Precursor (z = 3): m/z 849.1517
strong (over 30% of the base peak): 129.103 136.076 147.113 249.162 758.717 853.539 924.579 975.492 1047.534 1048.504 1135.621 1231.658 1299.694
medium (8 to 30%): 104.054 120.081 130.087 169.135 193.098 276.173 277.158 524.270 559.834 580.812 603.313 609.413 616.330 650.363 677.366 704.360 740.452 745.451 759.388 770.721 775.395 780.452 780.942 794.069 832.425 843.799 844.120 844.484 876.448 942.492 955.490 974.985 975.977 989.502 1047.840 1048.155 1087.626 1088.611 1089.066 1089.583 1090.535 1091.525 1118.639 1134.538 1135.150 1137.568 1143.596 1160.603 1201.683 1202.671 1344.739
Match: YLMIRPGTDLALNYALMHVILK - 0.90
Mods: none | Theoretical neutral mass: 2544.3960 Da | Share of listed intensity explained: 44% | Bond coverage: 11 of 21 | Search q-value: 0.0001 | Measured neutral mass: 2544.433 Da | Order not fixed by the main ion series: Y1-L2, M3-D9, H18-L21
Peak labels:
129.10: y1-18
136.08: immonium Y
1231.66: b11
924.58: y8
1047.53: b9
249.16: a2
853.54: y7
147.11: y1
616.33: b11(2+)
1201.68: y10
1087.63: y9
740.45: y6
277.16: b2
609.41: y5
580.81: b10(2+)
104.05: immonium M
1344.74: b12
130.09: y1-17
524.27: b9(2+)
1135.15: y20(2+)

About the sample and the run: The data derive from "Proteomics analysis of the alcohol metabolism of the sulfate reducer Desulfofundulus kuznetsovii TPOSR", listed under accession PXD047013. The sample comes from Desulfofundulus sp. TPOSR. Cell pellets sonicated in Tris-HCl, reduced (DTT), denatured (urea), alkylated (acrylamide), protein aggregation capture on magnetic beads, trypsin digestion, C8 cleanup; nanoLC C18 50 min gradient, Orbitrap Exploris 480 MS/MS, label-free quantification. Conditions of this sample: strain: TPOSR (DSM 110707); genome: GCF_011393055.1; material: cells; treatment: lactate (20 mM) as electron donor; time: mid-exponential phase. Enzyme: trypsin. The instrument was Orbitrap Exploris 480, and the fragmentation method was HCD.